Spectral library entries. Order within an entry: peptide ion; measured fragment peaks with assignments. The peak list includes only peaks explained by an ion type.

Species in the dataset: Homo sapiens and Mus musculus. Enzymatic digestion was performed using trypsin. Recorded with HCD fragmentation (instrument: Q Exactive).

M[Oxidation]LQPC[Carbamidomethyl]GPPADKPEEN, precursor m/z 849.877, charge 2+
101.071 [363] Imm-Q
133.061 [33] y1
197.128 [64] b2-CH4SO
227.102 [45] int(PE)
230.095 [38] int(PC[Carbamidomethyl]-CO)
233.132 [294] a2
244.093 [62] y2-H2O
252.134 [39] int(GPP)
258.091 [94] int(PC[Carbamidomethyl])
261.127 [439] b2
262.103 [22] y2
315.112 [79] int(PC[Carbamidomethyl]G)
325.187 [360] b3-CH4SO
356.146 [58] int(PEE)
371.174 [72] b3-H2O
372.159 [79] b3-NH3
381.177 [52] int(PPAD)
389.186 [1000] b3
412.221 [25] int(PADK)
471.173 [33] y4-NH3
488.199 [177] y4
498.736 [58] y9++
509.275 [100] int(PPADK)
580.257 [52] int(PC[Carbamidomethyl]GPPA)
599.270 [29] y5-NH3
616.294 [159] y5
647.271 [36] y12-NH3++
655.788 [211] y12++
703.291 [32] b6
710.813 [113] b13-NH3++
731.322 [57] y6
802.364 [22] y7
899.412 [72] y8
979.445 [33] y9-NH3
996.463 [201] y9
1036.452 [27] y10-NH3
1053.486 [174] y10
1213.519 [40] y11
1292.565 [33] y12-H2O
1293.546 [133] y12-NH3
1310.570 [616] y12
1421.606 [44] y13-NH3
Match probability: 0.99

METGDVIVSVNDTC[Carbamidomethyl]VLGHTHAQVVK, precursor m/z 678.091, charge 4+
104.053 [417] Imm-M
110.071 [282] Imm-H
129.102 [955] y1-H2O
130.086 [385] y1-NH3
147.113 [789] y1
233.096 [634] a2
246.182 [374] y2
261.091 [611] b2
274.103 [424] int(TGD)
373.171 [314] int(TGDV)
534.186 [302] b5
633.252 [806] b6
674.860 [312] y12++
725.386 [440] y13++
746.343 [553] b7
782.896 [276] y14++
783.401 [311] y22+++
839.922 [1000] y15++
924.457 [281] y17-NH3++
932.973 [757] y17++
976.534 [528] y9
982.505 [422] y18++
1089.620 [333] y10
Match probability: 0.99

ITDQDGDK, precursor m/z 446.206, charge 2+
129.102 [625] y1-H2O
130.086 [342] y1-NH3
147.113 [1000] y1
187.145 [163] a2
215.139 [180] b2
262.139 [321] y2
319.162 [171] y3
434.189 [88] y4
545.220 [88] y5-NH3
562.247 [83] y5
677.275 [245] y6
778.321 [445] y7
Match probability: 0.99